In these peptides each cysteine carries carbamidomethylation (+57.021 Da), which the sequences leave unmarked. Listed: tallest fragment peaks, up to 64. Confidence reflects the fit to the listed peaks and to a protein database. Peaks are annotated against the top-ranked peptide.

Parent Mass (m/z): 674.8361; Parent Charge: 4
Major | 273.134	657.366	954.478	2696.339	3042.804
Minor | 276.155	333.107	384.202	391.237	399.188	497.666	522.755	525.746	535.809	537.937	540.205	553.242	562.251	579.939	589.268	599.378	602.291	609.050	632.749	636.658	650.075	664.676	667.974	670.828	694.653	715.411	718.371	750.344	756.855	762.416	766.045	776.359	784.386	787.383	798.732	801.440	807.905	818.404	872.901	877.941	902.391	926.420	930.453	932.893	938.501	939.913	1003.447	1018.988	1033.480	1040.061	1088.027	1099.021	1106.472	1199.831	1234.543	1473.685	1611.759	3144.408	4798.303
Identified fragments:
ion	m/z
y2	276.155
y5	599.378
y7	801.440
y8	938.501
y13++	818.404
y16++	954.478
y16+++	636.658
y17++	1018.988
y21++++	650.075
b3	384.202
b13	1611.759
b13+++	537.937
precursor	2696.339
Proposed sequence: VFHYLETGNHWNIFHSDPLIEK
Certainty: 90%
Alternatives: none
Precursor mass error: -1.1 ppm
Intensity explained: 27%
From protein: Complement C5 (C5, P01031)
Organism: Homo sapiens
Cleavage: one end was not made by the enzyme

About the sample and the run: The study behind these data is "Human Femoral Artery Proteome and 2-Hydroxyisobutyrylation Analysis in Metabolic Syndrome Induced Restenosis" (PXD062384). Organism of origin: Homo sapiens. Proteolytic enzyme: trypsin. The measurements were made on timsTOF Pro. Note that fragments of known charge are reported as if singly charged.